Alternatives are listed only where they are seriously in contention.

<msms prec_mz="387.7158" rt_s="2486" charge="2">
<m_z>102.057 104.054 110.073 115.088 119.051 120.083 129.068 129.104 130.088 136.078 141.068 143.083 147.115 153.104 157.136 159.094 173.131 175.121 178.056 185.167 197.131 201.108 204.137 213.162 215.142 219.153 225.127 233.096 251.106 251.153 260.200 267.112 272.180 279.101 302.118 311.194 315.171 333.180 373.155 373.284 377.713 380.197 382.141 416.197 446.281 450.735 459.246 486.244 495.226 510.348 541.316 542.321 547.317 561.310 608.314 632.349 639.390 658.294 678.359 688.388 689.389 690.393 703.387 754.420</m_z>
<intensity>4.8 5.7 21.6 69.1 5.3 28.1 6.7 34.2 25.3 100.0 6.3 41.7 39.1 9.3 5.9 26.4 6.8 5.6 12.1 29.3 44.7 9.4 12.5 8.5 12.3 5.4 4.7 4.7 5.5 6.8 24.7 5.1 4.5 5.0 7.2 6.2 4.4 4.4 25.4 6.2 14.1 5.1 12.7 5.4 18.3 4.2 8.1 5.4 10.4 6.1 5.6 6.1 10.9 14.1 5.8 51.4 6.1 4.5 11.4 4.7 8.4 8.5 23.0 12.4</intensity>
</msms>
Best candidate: AAADWLK
Confidence: 99%
Formula: C36H55N9O10; Calculated monoisotopic mass: 773.4072 Da; Mass error: +12.7 ppm; Matched intensity: 42%; Bond coverage: 6 of 6; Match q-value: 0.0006; Protein match: Glycine betaine ABC transporter substrate-binding protein (RAK27_16960, A0AAW9K3H3); Protein positions: 169-175; Organism: Carnobacterium maltaromaticum; Neutral mass: 773.417 Da; Residues the ladder does not order: none
What each peak is:
115.088: a2
129.104: y1-H2O
130.088: y1-NH3
143.083: b2
147.115: y1
159.094: imm W
260.200: y2
373.155: internal-ADW
446.281: y3
486.244: internal-ADWL
561.310: y4
632.349: y5
703.387: y6
Probable second peptide in the scan: ELYDEHLLK (3+, m/z 387.21): y3 373.284, y4 510.348, y5 639.390, y6 754.420

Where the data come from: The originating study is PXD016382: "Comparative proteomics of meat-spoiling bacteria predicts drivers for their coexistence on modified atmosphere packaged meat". Conditions of this sample: material: bacterial cells; medium: meat simulation medium; time: exponential growth phase. Digestion: trypsin. Note that the data were acquired on Q Exactive HF-X with HCD fragmentation.